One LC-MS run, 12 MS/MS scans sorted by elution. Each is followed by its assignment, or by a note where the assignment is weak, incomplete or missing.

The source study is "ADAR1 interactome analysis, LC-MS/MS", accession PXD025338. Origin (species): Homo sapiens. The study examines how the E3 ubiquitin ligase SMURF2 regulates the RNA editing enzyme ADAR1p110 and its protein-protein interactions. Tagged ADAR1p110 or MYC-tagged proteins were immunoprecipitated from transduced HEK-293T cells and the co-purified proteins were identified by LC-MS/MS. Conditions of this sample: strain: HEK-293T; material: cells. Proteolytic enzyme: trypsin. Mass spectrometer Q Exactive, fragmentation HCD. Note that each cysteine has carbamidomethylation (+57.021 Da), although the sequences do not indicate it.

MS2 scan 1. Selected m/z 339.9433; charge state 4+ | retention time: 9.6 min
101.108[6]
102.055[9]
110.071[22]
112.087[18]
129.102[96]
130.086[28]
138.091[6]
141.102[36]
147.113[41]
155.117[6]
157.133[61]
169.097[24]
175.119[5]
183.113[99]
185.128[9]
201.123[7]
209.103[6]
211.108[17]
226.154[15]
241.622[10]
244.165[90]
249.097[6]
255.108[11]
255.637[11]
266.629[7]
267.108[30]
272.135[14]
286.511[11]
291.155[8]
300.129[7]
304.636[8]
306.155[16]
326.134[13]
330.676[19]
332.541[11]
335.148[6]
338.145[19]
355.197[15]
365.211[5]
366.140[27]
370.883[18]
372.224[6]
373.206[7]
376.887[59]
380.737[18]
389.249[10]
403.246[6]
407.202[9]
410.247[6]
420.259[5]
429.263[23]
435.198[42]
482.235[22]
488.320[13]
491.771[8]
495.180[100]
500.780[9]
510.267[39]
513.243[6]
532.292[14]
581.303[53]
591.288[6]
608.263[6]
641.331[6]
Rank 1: EVDRPGSKVNKK
ID confidence: 0.90
Mass error: -5.9 ppm
Backbone bonds with an ion: 6 of 11
Organism: Homo sapiens
Observed mass: 1355.744 Da
Order not fixed by the main ion series: E1-V2, D3-R4, G6-K8, N10-K11
Labelled peaks: 101.108 is imm(K), 102.055 is a1, 112.087 is imm(R-NH3), 129.102 is y1-H2O, 130.086 is y1-NH3, 147.113 is y1, 201.123 is a2, 211.108 is b2-H2O, 241.622 is b4-H2O²⁺, 286.511 is y8³⁺, 326.134 is b3-H2O, 372.224 is y3-NH3, 376.887 is y10³⁺, 380.737 is y7²⁺, 389.249 is y3, 420.259 is y8-H2O²⁺, 429.263 is y8²⁺, 482.235 is b4-H2O, 488.320 is y4

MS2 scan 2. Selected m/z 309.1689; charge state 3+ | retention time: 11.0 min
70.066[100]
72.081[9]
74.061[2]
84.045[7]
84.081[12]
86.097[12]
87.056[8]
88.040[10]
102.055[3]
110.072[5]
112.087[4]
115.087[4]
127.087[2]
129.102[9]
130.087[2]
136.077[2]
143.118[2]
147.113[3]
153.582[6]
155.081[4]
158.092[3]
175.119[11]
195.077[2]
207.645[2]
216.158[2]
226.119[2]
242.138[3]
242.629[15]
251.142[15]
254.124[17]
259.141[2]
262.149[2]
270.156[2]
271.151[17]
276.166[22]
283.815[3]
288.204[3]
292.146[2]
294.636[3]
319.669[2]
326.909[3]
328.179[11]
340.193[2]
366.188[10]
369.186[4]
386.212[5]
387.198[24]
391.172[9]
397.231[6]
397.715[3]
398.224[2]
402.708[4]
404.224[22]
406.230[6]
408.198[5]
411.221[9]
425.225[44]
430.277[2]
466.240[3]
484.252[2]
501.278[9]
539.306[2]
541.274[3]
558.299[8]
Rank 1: NRPGPQTR
ID confidence: 0.99
Mass error: -4.4 ppm
Backbone bonds with an ion: 7 of 7
Organism: Homo sapiens
Observed mass: 924.485 Da
Order not fixed by the main ion series: none
Labelled peaks: 70.066 is imm(P), 74.061 is imm(T), 84.045 is imm(Q-NH3), 87.056 is a1, 112.087 is imm(R-NH3), 127.087 is internal PG-CO, 155.081 is internal PG, 158.092 is y1-NH3, 175.119 is y1, 226.119 is internal PQ, 242.138 is y4-H2O²⁺, 242.629 is y4-NH3²⁺, 251.142 is y4²⁺, 254.124 is b2-NH3, 259.141 is y2-NH3, 271.151 is b2, 276.166 is y2, 319.669 is y6-NH3²⁺, 328.179 is y6²⁺, 386.212 is y3-H2O, 387.198 is y3-NH3, 397.231 is a4, 397.715 is y7-NH3²⁺, 404.224 is y3, 406.230 is y7²⁺, 408.198 is b4-NH3, 425.225 is b4, 484.252 is y4-NH3, 501.278 is y4, 541.274 is y5-NH3, 558.299 is y5

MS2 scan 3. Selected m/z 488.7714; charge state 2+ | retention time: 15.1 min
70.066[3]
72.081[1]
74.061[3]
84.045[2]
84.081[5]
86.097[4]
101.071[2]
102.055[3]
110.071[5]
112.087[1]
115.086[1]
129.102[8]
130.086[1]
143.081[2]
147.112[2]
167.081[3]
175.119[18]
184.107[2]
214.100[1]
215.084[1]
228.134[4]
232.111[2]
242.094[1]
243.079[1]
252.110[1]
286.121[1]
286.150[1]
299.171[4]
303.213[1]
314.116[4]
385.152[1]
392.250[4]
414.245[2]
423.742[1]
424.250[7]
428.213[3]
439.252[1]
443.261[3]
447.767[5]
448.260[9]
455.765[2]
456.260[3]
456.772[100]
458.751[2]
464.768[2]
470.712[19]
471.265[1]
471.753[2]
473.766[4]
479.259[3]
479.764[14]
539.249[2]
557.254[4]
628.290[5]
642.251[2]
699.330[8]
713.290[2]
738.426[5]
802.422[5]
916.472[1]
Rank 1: ERM(ox)QIKR
ID confidence: 0.95
Mass error: -0.1 ppm
Backbone bonds with an ion: 4 of 6
Organism: Homo sapiens
Observed mass: 975.528 Da
Order not fixed by the main ion series: M3-I5
Labelled peaks: 84.045 is imm(E-H2O), 84.081 is imm(K-NH3), 86.097 is imm(L/I), 101.071 is imm(Q), 102.055 is a1, 112.087 is imm(R-NH3), 175.119 is y1, 286.150 is b2, 303.213 is y2, 392.250 is y6-CH4SO²⁺, 424.250 is y6²⁺, 456.772 is precursor-CH4SO²⁺, 479.764 is precursor-H2O²⁺, 738.426 is b6-CH4SO, 802.422 is b6

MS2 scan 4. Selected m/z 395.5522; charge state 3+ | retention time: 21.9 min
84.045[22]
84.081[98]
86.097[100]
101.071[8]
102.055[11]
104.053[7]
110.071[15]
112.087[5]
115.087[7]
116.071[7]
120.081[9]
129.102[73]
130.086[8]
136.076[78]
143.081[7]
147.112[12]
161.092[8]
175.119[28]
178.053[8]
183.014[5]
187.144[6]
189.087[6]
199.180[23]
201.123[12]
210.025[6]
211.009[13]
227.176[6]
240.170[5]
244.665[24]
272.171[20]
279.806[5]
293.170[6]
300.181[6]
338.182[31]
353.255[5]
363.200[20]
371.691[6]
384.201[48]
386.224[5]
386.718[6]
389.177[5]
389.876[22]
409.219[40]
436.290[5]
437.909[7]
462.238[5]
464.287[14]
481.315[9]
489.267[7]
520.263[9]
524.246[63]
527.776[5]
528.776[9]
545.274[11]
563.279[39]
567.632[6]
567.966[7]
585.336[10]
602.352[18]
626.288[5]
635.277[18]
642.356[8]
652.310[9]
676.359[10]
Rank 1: KKIYQDAYR
ID confidence: 0.99
Mass error: -0.2 ppm
Backbone bonds with an ion: 7 of 8
Organism: Homo sapiens
Observed mass: 1183.635 Da
Order not fixed by the main ion series: I3-Y4
Labelled peaks: 84.045 is imm(Q-NH3), 84.081 is imm(K-NH3), 86.097 is imm(L/I), 101.071 is imm(Q), 112.087 is imm(R-NH3), 129.102 is b2²⁺, 136.076 is imm(Y), 175.119 is y1, 240.170 is b2-NH3, 338.182 is y2, 353.255 is b3-NH3, 389.876 is precursor-NH3³⁺, 409.219 is y3, 520.263 is y8-NH3²⁺, 524.246 is y4, 528.776 is y8²⁺, 635.277 is y5-NH3, 652.310 is y5

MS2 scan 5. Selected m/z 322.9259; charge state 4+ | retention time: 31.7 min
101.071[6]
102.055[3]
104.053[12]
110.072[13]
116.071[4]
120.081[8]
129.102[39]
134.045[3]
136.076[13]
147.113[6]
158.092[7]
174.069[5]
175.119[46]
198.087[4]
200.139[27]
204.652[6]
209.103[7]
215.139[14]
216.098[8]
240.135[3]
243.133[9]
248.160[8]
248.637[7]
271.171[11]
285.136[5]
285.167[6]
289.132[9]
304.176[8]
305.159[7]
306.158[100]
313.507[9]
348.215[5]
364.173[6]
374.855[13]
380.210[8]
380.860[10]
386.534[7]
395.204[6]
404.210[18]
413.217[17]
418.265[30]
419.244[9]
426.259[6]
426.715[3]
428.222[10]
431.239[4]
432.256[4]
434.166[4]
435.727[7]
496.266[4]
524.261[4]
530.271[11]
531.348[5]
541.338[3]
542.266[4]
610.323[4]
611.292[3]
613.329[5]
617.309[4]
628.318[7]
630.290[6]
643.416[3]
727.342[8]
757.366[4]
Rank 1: IEKFHSQLMR
ID confidence: 0.90
Mass error: -1.0 ppm
Backbone bonds with an ion: 4 of 9
Organism: Homo sapiens
Observed mass: 1287.674 Da
Order not fixed by the main ion series: I1-E2, K3-Q7
Labelled peaks: 101.071 is imm(Q), 102.055 is imm(E), 104.053 is imm(M), 110.072 is imm(H), 120.081 is imm(F), 158.092 is y1-NH3, 175.119 is y1, 215.139 is a2, 243.133 is b2, 289.132 is y2-NH3, 306.158 is y2, 419.244 is y3, 435.727 is b7²⁺, 530.271 is y4-NH3, 617.309 is y5-NH3

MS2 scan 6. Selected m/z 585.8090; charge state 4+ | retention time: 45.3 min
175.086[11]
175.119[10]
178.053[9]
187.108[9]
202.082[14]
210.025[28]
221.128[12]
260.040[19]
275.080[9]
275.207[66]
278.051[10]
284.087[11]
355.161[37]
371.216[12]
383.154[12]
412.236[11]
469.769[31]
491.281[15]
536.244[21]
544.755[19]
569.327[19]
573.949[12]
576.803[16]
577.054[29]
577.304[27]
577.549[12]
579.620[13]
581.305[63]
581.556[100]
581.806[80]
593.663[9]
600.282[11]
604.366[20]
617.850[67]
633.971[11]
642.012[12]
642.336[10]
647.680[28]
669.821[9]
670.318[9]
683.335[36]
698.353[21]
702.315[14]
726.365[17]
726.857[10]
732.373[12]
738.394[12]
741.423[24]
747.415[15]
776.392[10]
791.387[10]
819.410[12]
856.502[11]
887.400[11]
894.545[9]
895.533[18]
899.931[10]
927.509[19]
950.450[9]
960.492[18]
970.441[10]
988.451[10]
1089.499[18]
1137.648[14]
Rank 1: QGDVYRQGTTPPIWHLTDKK
ID confidence: 0.90
Mass error: +2.0 ppm
Backbone bonds with an ion: 9 of 19
Organism: Homo sapiens
Observed mass: 2339.207 Da
Order not fixed by the main ion series: Q1-V4, Y5-Q7, G8-T10, P12-I13, T17-D18
Labelled peaks: 187.108 is y3-NH3²⁺, 275.207 is y2, 284.087 is b3-NH3, 371.216 is y6²⁺, 383.154 is b4-NH3, 412.236 is y10³⁺, 491.281 is y4, 544.755 is b10-H2O²⁺, 569.327 is y9²⁺, 579.620 is b15³⁺, 581.305 is precursor-H2O⁴⁺, 581.556 is precursor-NH3⁴⁺, 581.806 is precursor-NH3⁴⁺ isotope, 604.366 is y5, 617.850 is y10²⁺, 647.680 is y16³⁺, 698.353 is b13-H2O²⁺, 702.315 is b6-NH3, 738.394 is y13-H2O²⁺, 741.423 is y6, 747.415 is y13²⁺, 791.387 is b14-H2O²⁺, 887.400 is b8-NH3, 927.509 is y7, 988.451 is b9-NH3, 1089.499 is b10-NH3, 1137.648 is y9

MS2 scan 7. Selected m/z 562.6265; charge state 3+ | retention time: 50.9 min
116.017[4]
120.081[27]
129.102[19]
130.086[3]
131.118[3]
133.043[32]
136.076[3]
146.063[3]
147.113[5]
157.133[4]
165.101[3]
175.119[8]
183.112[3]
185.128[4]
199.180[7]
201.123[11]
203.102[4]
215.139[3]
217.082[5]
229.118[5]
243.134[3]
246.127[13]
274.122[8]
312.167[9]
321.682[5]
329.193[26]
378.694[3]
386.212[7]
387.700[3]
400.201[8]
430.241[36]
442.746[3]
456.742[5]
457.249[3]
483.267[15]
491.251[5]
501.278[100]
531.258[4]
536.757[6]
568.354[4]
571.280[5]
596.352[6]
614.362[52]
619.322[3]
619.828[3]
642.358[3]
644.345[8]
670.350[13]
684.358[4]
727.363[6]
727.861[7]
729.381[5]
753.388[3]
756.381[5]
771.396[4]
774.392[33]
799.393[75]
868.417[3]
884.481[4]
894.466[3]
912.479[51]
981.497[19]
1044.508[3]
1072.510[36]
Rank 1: DLERGVEICIATPGR
ID confidence: 0.99
Mass error: +0.6 ppm
Backbone bonds with an ion: 11 of 14
Observed mass: 1684.858 Da
Order not fixed by the main ion series: D1-L2, E3-G5
Labelled peaks: 133.043 is imm(C(cam)), 157.133 is internal IA-CO, 165.101 is y3²⁺, 175.119 is y1, 185.128 is internal IA, 201.123 is a2, 215.139 is internal LE-CO, 229.118 is b2, 243.134 is internal LE, 246.127 is internal IC-CO, 274.122 is internal IC, 312.167 is y3-NH3, 329.193 is y3, 378.694 is y7-H2O²⁺, 387.700 is y7²⁺, 400.201 is b7²⁺, 430.241 is y4, 456.742 is b8²⁺, 483.267 is y5-H2O, 501.278 is y5, 536.757 is b9²⁺, 571.280 is b5, 596.352 is y6-H2O, 614.362 is y6, 642.358 is a6, 670.350 is b6, 727.861 is b13²⁺, 729.381 is y13²⁺, 756.381 is b14²⁺, 771.396 is a7, 774.392 is y7, 799.393 is b7, 884.481 is a8, 894.466 is b8-H2O, 912.479 is b8, 1044.508 is a9, 1072.510 is b9

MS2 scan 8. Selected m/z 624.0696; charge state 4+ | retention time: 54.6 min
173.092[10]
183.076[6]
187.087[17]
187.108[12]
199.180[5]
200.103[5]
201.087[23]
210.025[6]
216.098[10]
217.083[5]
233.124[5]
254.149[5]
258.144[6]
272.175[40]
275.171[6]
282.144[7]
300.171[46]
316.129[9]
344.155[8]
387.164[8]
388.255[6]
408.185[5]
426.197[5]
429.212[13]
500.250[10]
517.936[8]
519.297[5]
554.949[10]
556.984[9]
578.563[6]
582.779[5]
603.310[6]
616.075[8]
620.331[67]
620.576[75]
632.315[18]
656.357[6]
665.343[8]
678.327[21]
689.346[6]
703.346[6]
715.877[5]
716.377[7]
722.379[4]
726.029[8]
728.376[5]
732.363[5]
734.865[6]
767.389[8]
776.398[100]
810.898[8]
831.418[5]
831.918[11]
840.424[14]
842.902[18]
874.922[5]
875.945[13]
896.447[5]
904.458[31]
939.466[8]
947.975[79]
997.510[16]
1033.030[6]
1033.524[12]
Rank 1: LWEAVSGAQPVGREEVEHMIQK
ID confidence: 0.99
Mass error: +0.4 ppm
Backbone bonds with an ion: 12 of 21
Organism: Homo sapiens
Observed mass: 2492.249 Da
Order not fixed by the main ion series: L1-W2, P10-E17, Q21-K22
Labelled peaks: 173.092 is internal EA-CO, 183.076 is internal EA-H2O, 187.108 is internal VS, 200.103 is internal AQ, 201.087 is internal EA, 216.098 is internal SGA, 254.149 is internal PVG, 258.144 is y2-NH3, 272.175 is a2, 275.171 is y2, 300.171 is b2, 316.129 is internal WE, 344.155 is internal SGAQ, 387.164 is internal WEA, 388.255 is y3, 429.212 is b3, 500.250 is b4, 517.936 is y13³⁺, 519.297 is y4, 603.310 is y16³⁺, 632.315 is y17³⁺, 656.357 is y5, 665.343 is y18³⁺, 732.363 is b14-NH3²⁺, 767.389 is y6-H2O, 776.398 is y13²⁺, 831.418 is y14-H2O²⁺, 831.918 is y14-NH3²⁺, 840.424 is y14²⁺, 875.945 is y15²⁺, 904.458 is y16²⁺, 939.466 is y17-NH3²⁺, 947.975 is y17²⁺, 997.510 is y18²⁺, 1033.030 is y19²⁺, 1033.524 is y19²⁺ isotope

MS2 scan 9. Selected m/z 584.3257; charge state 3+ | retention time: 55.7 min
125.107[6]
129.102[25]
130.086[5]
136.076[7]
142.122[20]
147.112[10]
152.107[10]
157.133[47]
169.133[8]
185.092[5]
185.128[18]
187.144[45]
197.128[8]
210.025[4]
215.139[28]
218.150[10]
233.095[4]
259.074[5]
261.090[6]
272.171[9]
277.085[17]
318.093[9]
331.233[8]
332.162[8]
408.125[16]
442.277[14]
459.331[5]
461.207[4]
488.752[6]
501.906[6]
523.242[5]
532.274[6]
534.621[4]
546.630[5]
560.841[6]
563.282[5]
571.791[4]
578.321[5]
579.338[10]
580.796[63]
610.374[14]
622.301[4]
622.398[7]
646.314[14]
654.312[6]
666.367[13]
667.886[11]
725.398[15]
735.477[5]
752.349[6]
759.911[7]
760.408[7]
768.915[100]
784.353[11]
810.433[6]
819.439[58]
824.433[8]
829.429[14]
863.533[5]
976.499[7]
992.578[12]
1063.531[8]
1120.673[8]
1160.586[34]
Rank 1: LTSDDVKEQIYKLAK
ID confidence: 0.99
Mass error: +2.3 ppm
Backbone bonds with an ion: 14 of 14
Organism: Homo sapiens
Observed mass: 1749.955 Da
Order not fixed by the main ion series: none
Labelled peaks: 129.102 is y1-H2O, 130.086 is y1-NH3, 136.076 is imm(Y), 147.112 is y1, 157.133 is internal LA-CO, 185.128 is internal LA, 187.144 is a2, 197.128 is b2-H2O, 215.139 is b2, 218.150 is y2, 318.093 is internal SDD, 331.233 is y3, 459.331 is y4, 546.630 is y14³⁺, 560.841 is y9²⁺, 578.321 is precursor-H2O³⁺, 610.374 is y10²⁺, 622.398 is y5, 667.886 is y11²⁺, 725.398 is y12²⁺, 735.477 is y6, 759.911 is y13-H2O²⁺, 760.408 is y13-NH3²⁺, 768.915 is y13²⁺, 810.433 is y14-H2O²⁺, 819.439 is y14²⁺, 863.533 is y7, 992.578 is y8, 1120.673 is y9

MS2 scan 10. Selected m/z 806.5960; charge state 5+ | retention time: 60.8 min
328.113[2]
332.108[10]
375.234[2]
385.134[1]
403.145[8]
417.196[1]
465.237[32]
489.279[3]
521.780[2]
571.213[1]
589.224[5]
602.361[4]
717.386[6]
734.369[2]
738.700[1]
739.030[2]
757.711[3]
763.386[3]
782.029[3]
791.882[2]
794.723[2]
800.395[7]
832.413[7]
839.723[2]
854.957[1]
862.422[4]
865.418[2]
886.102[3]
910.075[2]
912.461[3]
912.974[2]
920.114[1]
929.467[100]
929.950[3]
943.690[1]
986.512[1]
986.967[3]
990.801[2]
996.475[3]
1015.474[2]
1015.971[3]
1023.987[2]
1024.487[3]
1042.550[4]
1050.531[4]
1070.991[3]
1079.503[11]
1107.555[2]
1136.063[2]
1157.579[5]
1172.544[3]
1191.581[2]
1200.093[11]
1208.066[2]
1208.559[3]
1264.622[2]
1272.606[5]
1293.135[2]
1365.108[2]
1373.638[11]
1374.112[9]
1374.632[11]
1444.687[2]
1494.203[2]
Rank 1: LKPPVHYNGPSKAGYVDFENGQWATDDIPDDLNSIR
ID confidence: 0.90
Mass error: +2.4 ppm
Backbone bonds with an ion: 16 of 35
Organism: Homo sapiens
Observed mass: 4027.944 Da
Order not fixed by the main ion series: L1-V16, D17-E19, S34-R36
Labelled peaks: 328.113 is internal PDD, 332.108 is internal TDD, 375.234 is y3, 403.145 is internal ATDD, 465.237 is y8²⁺, 489.279 is y4, 521.780 is y9²⁺, 602.361 is y5, 717.386 is y6, 738.700 is b20³⁺, 739.030 is b20³⁺ isotope, 757.711 is b21³⁺, 800.395 is b22³⁺, 832.413 is y7, 854.957 is b16²⁺, 862.422 is b23³⁺, 886.102 is b24³⁺, 929.467 is y8, 996.475 is b27³⁺, 1042.550 is y9, 1050.531 is b19²⁺, 1107.555 is b20²⁺, 1136.063 is b21²⁺, 1157.579 is y10, 1191.581 is b22-NH3²⁺, 1200.093 is b22²⁺, 1272.606 is y11, 1293.135 is b23²⁺, 1444.687 is y13, 1494.203 is b27²⁺

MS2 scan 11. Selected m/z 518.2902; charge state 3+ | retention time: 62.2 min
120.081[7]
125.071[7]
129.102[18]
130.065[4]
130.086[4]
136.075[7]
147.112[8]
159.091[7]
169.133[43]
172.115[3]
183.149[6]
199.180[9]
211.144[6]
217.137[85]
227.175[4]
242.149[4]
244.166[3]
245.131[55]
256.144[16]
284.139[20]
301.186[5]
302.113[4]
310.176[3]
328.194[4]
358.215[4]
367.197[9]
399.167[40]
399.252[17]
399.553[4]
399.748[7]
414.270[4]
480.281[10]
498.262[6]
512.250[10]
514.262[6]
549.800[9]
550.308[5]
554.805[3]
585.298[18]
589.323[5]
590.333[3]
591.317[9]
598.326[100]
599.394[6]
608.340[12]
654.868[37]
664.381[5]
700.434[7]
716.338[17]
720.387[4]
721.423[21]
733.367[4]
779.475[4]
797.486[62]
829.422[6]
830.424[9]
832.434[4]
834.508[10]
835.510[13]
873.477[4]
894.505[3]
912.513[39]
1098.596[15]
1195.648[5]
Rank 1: IMLPWDPTGKIGPK
ID confidence: 0.99
Mass error: +0.3 ppm
Backbone bonds with an ion: 11 of 13
Organism: Homo sapiens
Observed mass: 1551.849 Da
Order not fixed by the main ion series: T8-K10
Labelled peaks: 129.102 is y1-H2O, 130.086 is y1-NH3, 147.112 is y1, 159.091 is imm(W), 183.149 is internal LP-CO, 211.144 is internal LP, 217.137 is a2, 244.166 is y2, 245.131 is b2, 256.144 is internal PW-CO, 284.139 is internal PW, 301.186 is y3, 302.113 is internal WD, 358.215 is b3, 399.167 is internal PWD, 414.270 is y4, 512.250 is internal LPWD, 549.800 is y10²⁺, 589.323 is y11-H2O²⁺, 598.326 is y11²⁺, 654.868 is y12²⁺, 700.434 is y7, 720.387 is y13²⁺, 779.475 is y8-H2O, 797.486 is y8, 894.505 is y9-H2O, 912.513 is y9, 1098.596 is y10, 1195.648 is y11

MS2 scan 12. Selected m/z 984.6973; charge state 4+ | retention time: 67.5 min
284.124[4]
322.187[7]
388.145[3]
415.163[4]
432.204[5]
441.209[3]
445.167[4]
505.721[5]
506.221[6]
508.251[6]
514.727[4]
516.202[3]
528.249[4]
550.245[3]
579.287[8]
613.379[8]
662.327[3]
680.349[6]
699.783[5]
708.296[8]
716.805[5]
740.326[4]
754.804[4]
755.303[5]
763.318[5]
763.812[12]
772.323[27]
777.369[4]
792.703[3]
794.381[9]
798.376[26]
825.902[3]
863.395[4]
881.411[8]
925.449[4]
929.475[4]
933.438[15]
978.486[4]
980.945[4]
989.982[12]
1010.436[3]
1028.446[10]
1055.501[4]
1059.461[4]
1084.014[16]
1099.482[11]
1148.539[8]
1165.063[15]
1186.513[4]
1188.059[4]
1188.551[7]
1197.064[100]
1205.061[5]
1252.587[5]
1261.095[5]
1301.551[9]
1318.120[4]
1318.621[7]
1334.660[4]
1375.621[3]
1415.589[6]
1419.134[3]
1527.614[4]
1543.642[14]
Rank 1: ALHGEATNSM(ox)ASDNQPEGMISESLDNLESM(ox)MPNKVR
ID confidence: 0.50
Competing matches: ALHGEATNSM(ox)ASDNQPEGMISESLDNLESMM(ox)PNKVR - 0.45
Organism: Homo sapiens
Observed mass: 3934.760 Da
Labelled peaks for the leading candidate: 284.124 is internal PEG, 322.187 is b3, 388.145 is internal ASDN, 415.163 is internal PEGM, 432.204 is b9-H2O²⁺, 441.209 is b9²⁺, 445.167 is internal SDNQ, 505.721 is b10-H2O²⁺, 506.221 is b10-H2O²⁺ isotope, 508.251 is b5, 514.727 is b10²⁺, 528.249 is internal PEGMI, 550.245 is b11²⁺, 579.287 is b6, 613.379 is y5, 662.327 is b7-H2O, 699.783 is b14-NH3²⁺, 708.296 is b14²⁺, 763.318 is b15-H2O²⁺, 763.812 is b15-NH3²⁺, 772.323 is b15²⁺, 794.381 is b8, 798.376 is y21³⁺, 863.395 is b9-H2O, 881.411 is b9, 933.438 is y16²⁺, 978.486 is y8, 989.982 is y17²⁺, 1010.436 is b10-H2O, 1028.446 is b10, 1055.501 is y18²⁺, 1084.014 is y19²⁺, 1099.482 is b11, 1148.539 is y20²⁺, 1165.063 is y21-CH4SO²⁺, 1186.513 is b12, 1188.059 is y21-H2O²⁺, 1188.551 is y21-NH3²⁺, 1197.064 is y21²⁺, 1252.587 is y22-NH3²⁺, 1261.095 is y22²⁺, 1301.551 is b13, 1318.120 is y23²⁺, 1318.621 is y23²⁺ isotope, 1334.660 is y11, 1375.621 is y24²⁺, 1415.589 is b14, 1419.134 is y25²⁺, 1543.642 is b15